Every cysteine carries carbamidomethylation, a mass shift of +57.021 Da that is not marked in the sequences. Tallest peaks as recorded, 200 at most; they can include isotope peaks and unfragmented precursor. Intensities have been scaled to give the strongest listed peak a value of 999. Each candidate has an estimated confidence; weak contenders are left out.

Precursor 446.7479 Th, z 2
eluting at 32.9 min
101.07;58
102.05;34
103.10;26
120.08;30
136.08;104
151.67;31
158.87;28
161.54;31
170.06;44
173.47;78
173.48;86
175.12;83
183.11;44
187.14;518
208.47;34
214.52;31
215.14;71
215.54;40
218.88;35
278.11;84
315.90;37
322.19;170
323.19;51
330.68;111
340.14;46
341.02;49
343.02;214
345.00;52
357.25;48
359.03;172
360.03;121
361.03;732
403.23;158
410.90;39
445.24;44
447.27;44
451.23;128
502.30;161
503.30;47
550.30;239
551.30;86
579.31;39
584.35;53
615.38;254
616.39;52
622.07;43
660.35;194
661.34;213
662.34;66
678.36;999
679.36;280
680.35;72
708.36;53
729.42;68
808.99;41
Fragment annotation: y5 (678.36), a2 (187.14), y5 iso1 (679.36), y4 (550.30), y5-17 (661.34), y5-18 (660.35), y2 (322.19), y3 (451.23), y5-18^2 (330.68), y1 (175.12), b2 (215.14), y5-17 iso1 (662.34), imm(Q) (101.07), y2 iso1 (323.19), imm(E) (102.05), imm(F) (120.08)
Proposed peptide: TIQVEFR - almost certain
Mods: none; Formula: C40H65N11O12; Calculated mass: 891.4814 Da; Error: -0.2 ppm; Backbone bonds with an ion: 5 of 6; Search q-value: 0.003; From protein: Nucleosome assembly protein Nap2 (nap2, B6JX16); Residues: 107-113; Stretches of unproven order: T1-I2

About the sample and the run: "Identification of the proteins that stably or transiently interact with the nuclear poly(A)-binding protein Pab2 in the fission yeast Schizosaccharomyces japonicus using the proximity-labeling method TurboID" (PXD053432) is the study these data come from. Organism: Schizosaccharomyces japonicus. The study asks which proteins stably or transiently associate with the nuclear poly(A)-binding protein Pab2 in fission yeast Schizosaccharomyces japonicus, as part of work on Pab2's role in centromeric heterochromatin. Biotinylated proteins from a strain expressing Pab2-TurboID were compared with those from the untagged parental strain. Experimental condition: material: vegetative cells; genotype: Pab2-TurboID fusion; treatment: bait: Pab2-TurboID proximity labeling; extract: streptavidin enrichment of biotinylated proteins. Proteolysis: trypsin. Fragmentation was carried out by HCD, with Orbitrap Fusion as the instrument.